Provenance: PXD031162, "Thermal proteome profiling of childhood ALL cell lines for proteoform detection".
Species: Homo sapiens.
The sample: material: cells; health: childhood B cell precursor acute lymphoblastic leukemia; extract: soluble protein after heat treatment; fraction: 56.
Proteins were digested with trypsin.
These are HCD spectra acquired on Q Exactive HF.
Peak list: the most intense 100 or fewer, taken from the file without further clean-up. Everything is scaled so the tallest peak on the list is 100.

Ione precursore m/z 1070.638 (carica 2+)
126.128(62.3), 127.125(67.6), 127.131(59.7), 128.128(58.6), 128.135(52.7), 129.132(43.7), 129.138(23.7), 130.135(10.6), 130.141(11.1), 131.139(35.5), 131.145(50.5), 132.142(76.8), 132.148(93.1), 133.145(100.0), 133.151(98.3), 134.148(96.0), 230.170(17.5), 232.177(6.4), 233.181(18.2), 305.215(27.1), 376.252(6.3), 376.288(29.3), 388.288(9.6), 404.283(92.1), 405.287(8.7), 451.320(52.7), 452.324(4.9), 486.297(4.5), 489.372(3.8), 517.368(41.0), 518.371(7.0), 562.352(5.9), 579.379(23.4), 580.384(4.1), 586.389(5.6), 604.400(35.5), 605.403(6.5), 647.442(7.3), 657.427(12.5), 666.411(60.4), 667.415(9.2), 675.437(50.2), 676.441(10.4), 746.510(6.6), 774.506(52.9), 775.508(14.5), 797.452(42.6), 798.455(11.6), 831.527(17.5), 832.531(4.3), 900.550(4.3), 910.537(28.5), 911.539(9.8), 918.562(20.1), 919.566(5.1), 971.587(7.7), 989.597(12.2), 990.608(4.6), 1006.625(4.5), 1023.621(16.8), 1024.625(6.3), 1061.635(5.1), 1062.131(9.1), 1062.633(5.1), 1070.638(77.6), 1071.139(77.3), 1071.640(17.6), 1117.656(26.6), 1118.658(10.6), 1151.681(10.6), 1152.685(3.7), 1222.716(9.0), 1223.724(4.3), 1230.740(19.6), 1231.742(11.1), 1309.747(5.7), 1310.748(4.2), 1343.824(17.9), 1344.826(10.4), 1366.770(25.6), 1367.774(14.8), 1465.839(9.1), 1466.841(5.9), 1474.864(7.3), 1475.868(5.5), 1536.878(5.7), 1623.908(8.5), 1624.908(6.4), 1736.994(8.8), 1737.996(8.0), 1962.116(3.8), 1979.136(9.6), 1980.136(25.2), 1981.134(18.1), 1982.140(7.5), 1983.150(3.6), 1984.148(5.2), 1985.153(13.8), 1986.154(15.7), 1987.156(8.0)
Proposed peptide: [TMTpro]-VLSAVGSAQLLMSQK[TMTpro]
Match confidence: 0.99
Modified residues: a TMTpro tag on the N-terminus and a TMTpro tag on K15
Calculated monoisotopic mass: 2139.2583 Da
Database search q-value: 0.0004
Protein match: Disks large-associated protein 4 (DLGAP4, Q9Y2H0)
Residues: 842-856
Protein's organism: Homo sapiens
Interpreted peaks:
| m/z | ion |
|---|---|
| 451.320 | y1 |
| 579.379 | y2 |
| 666.411 | y3 |
| 797.452 | y4 |
| 910.537 | y5 |
| 1023.621 | y6 |
| 1151.681 | y7 |
| 1222.716 | y8 |
| 1309.747 | y9 |
| 1366.770 | y10 |
| 1465.839 | y11 |
| 1536.878 | y12 |
| 1623.908 | y13 |
| 1736.994 | y14 |
| 404.283 | b1 |
| 517.368 | b2 |
| 604.400 | b3 |
| 675.437 | b4 |
| 774.506 | b5 |
| 831.527 | b6 |
| 918.562 | b7 |
| 989.597 | b8 |
| 1117.656 | b9 |
| 1230.740 | b10 |
| 1343.824 | b11 |
| 1474.864 | b12 |
| 562.352 | y2-NH3 |
| 586.389 | b3-H2O |
| 657.427 | b4-H2O |
| 900.550 | b7-H2O |
| 971.587 | b8-H2O |
| 376.288 | a1 |
| 489.372 | a2 |
| 647.442 | a4 |
| 746.510 | a5 |
| 1061.635 | precursor-H2O(2+) |
| 1062.131 | precursor-NH3(2+) |
| 1070.638 | precursor(2+) |
| 305.215 | intact tag |
| 126.128 | tag reporter |
| 127.125 | tag reporter |
| 127.131 | tag reporter |
| 128.128 | tag reporter |
| 128.135 | tag reporter |
| 129.132 | tag reporter |
| 129.138 | tag reporter |
| 130.135 | tag reporter |
| 130.141 | tag reporter |
| 131.139 | tag reporter |
| 131.145 | tag reporter |
| 132.142 | tag reporter |
| 132.148 | tag reporter |
| 133.145 | tag reporter |
| 133.151 | tag reporter |
| 134.148 | tag reporter |
| 405.287 | b1 M+1 |
| 452.324 | y1 M+1 |
| 518.371 | b2 M+1 |
| 580.384 | y2 M+1 |
| 605.403 | b3 M+1 |
| 667.415 | y3 M+1 |
| 676.441 | b4 M+1 |
| 775.508 | b5 M+1 |
| 798.455 | y4 M+1 |
| 832.531 | b6 M+1 |
| 911.539 | y5 M+1 |
| 919.566 | b7 M+1 |
| 990.608 | b8 M+1 |
| 1024.625 | y6 M+1 |
| 1062.633 | precursor-NH3(2+) M+1 |
| 1071.139 | precursor(2+) M+1 |
| 1071.640 | precursor(2+) M+2 |
| 1118.658 | b9 M+1 |
| 1152.685 | y7 M+1 |
| 1223.724 | y8 M+1 |
| 1231.742 | b10 M+1 |
| 1310.748 | y9 M+1 |
| 1344.826 | b11 M+1 |
| 1367.774 | y10 M+1 |
| 1466.841 | y11 M+1 |
| 1475.868 | b12 M+1 |
| 1624.908 | y13 M+1 |
| 1737.996 | y14 M+1 |